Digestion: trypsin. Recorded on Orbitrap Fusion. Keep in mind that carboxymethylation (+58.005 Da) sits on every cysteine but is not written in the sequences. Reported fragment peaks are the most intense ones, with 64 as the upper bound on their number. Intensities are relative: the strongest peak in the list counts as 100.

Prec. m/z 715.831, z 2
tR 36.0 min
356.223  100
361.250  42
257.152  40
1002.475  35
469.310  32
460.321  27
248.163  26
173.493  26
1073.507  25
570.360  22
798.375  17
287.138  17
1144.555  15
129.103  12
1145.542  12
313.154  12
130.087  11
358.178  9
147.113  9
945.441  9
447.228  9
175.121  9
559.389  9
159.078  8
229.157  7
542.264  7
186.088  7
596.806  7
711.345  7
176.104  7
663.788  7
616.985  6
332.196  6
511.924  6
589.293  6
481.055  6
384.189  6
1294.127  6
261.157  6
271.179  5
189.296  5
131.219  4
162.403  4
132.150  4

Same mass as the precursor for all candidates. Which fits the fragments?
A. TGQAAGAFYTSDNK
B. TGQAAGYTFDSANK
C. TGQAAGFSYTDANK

C, which is TGQAAGFSYTDANK. Count the b and y ions that match: 7 for A, 8 for B and 11 for C.

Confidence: almost certain, 99%
Annotated peaks: 129.103 -> y1-H2O, 130.087 -> y1-NH3, 147.113 -> y1, 159.078 -> b2, 261.157 -> y2, 287.138 -> b3, 332.196 -> y3, 358.178 -> b4, 447.228 -> y4, 711.345 -> y6, 798.375 -> y7, 945.441 -> y8, 1002.475 -> y9, 1073.507 -> y10, 1144.555 -> y11